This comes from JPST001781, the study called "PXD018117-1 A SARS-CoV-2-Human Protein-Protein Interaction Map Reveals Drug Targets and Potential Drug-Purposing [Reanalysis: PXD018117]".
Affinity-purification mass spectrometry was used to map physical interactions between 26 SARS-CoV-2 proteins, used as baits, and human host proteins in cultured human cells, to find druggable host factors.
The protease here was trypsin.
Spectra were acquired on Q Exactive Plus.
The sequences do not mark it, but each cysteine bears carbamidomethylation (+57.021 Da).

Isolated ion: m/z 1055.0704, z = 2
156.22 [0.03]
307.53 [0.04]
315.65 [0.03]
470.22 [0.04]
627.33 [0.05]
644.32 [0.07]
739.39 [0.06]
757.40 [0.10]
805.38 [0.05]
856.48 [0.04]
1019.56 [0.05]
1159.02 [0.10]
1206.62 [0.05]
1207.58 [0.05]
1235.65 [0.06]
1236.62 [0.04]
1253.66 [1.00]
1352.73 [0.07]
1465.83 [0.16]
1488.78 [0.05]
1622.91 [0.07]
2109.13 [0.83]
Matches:
1. SGETLGVLVPHVGEIPVSYR [90%]
Molecular formula: C95H153N25O29
Calculated mass: 2108.1266 Da
Precursor mass error: -0.2 ppm
Intensity explained: 86%
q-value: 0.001
Order not fixed by the main ion series: S1-V7, P10-H11, V12-I15, P16-R20
Annotated peaks:
y9	1019.56
y11	1253.66
y11(2+)	627.33
y12	1352.73
y13	1465.83
b7	644.32
b8	757.40
b9	856.48
b15	1488.78
y11-H2O	1235.65
y11-NH3	1236.62
b5-H2O	470.22
b8-H2O	739.39
prec	2109.13